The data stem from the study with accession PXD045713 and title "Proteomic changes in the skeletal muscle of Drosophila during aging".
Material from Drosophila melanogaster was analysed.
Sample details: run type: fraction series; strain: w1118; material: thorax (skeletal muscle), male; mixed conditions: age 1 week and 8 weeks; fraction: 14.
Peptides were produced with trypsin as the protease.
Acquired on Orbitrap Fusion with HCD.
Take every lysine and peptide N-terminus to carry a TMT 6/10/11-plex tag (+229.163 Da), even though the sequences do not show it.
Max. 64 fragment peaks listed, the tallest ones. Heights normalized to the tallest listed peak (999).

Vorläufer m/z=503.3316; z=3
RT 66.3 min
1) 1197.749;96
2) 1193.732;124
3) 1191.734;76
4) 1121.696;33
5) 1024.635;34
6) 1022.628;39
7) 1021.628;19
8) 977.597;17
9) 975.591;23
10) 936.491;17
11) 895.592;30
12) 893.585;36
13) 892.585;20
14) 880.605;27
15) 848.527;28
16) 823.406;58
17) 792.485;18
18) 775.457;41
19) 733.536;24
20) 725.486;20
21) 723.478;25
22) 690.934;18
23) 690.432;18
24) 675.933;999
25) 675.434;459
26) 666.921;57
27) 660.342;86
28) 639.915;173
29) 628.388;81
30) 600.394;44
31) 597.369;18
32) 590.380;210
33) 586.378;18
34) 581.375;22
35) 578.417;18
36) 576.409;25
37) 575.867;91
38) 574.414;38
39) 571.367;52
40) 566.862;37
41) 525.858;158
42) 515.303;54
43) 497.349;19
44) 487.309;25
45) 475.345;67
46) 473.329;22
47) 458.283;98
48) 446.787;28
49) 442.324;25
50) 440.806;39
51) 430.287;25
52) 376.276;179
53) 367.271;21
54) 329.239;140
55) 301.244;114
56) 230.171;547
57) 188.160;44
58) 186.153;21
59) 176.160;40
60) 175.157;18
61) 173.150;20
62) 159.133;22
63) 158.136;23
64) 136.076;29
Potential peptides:
1) VIDAFKK | 98%
Elemental formula: C63[13C]12H125N12[15N]3O16
Backbone bonds with an ion: 5 of 6
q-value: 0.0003
Order not shown by the fragments: D3-A4
Annotation:
1) 1197.749;96 [?]
2) 1193.732;124 [?]
3) 1191.734;76 [?]
4) 1121.696;33 [?]
5) 1024.635;34 [?]
6) 1022.628;39 [?]
7) 1021.628;19 [?]
8) 977.597;17 [?]
9) 975.591;23 [?]
10) 936.491;17 [?]
11) 895.592;30 [?]
12) 893.585;36 [?]
13) 892.585;20 [?]
14) 880.605;27 [y3+]
15) 848.527;28 [?]
16) 823.406;58 [?]
17) 792.485;18 [?]
18) 775.457;41 [b5+]
19) 733.536;24 [y2+]
20) 725.486;20 [?]
21) 723.478;25 [?]
22) 690.934;18 [?]
23) 690.432;18 [?]
24) 675.933;999 [?]
25) 675.434;459 [?]
26) 666.921;57 [?]
27) 660.342;86 [?]
28) 639.915;173 [?]
29) 628.388;81 [b4+]
30) 600.394;44 [a4+]
31) 597.369;18 [?]
32) 590.380;210 [y6++]
33) 586.378;18 [?]
34) 581.375;22 [y6-H2O++]
35) 578.417;18 [?]
36) 576.409;25 [?]
37) 575.867;91 [?]
38) 574.414;38 [?]
39) 571.367;52 [?]
40) 566.862;37 [b6++]
41) 525.858;158 [?]
42) 515.303;54 [?]
43) 497.349;19 [?]
44) 487.309;25 [?]
45) 475.345;67 [?]
46) 473.329;22 [?]
47) 458.283;98 [?]
48) 446.787;28 [?]
49) 442.324;25 [b2+]
50) 440.806;39 [y3++]
51) 430.287;25 [?]
52) 376.276;179 [y1+]
53) 367.271;21 [y2++]
54) 329.239;140 [b1+]
55) 301.244;114 [a1+]
56) 230.171;547 [tag ion]
57) 188.160;44 [?]
58) 186.153;21 [?]
59) 176.160;40 [?]
60) 175.157;18 [?]
61) 173.150;20 [?]
62) 159.133;22 [?]
63) 158.136;23 [?]
64) 136.076;29 [?]